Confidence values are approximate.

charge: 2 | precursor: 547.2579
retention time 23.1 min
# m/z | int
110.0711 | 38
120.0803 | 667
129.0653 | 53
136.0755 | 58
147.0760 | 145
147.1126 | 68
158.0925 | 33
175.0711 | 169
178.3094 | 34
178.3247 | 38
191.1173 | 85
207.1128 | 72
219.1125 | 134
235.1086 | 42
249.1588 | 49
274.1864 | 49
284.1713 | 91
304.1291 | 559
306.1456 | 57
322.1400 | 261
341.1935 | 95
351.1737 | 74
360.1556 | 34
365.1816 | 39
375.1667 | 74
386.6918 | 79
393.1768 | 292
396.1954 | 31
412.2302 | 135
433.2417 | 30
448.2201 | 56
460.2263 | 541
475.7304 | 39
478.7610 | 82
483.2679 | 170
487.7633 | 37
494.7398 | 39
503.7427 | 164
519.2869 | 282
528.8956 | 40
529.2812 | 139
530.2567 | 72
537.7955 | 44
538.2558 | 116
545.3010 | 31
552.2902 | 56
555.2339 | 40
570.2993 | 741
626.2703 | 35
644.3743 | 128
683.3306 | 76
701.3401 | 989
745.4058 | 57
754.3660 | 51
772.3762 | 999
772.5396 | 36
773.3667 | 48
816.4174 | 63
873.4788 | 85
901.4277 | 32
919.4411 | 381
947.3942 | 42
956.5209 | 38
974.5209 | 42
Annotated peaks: immonium H at 110.07; immonium F at 120.08; AG internal at 129.07; a2 at 147.08; y1 at 147.11; b2 at 175.07; FA-CO internal at 191.12; SF-CO internal at 207.11; FA internal at 219.11; SF internal at 235.11; y2 at 284.17; b3-H2O at 304.13; SFA internal at 306.15; b3 at 322.14; y3 at 341.19; y7++ at 351.17; a4 at 365.18; b4-H2O at 375.17; y8++ at 386.69; b4 at 393.18; y4 at 412.23; y9++ at 460.23; y5 at 483.27; y10-H2O++ at 494.74; y10++ at 503.74; p-H2O++ at 538.26; y6-H2O at 552.29; y6 at 570.30; y7-H2O at 683.33; y7 at 701.34; y8-H2O at 754.37; y8 at 772.38; y9-H2O at 901.43; y9 at 919.44
Ranked matches:
1) SSFAMSAAGHK (prob. 99%)
Elemental formula: C46H72N14O15S
Precursor mass error: -0.9 ppm
Intensity explained: 81%

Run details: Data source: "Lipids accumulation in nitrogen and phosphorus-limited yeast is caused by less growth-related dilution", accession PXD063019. The study's record names Yarrowia lipolytica and Rhodotorula toruloides. The sample: strain: IFO0880; material: cells; method: label-free data-dependent acquisition, Orbitrap Fusion Lumos. The proteins had been digested by trypsin. Peptide fragmentation: HCD.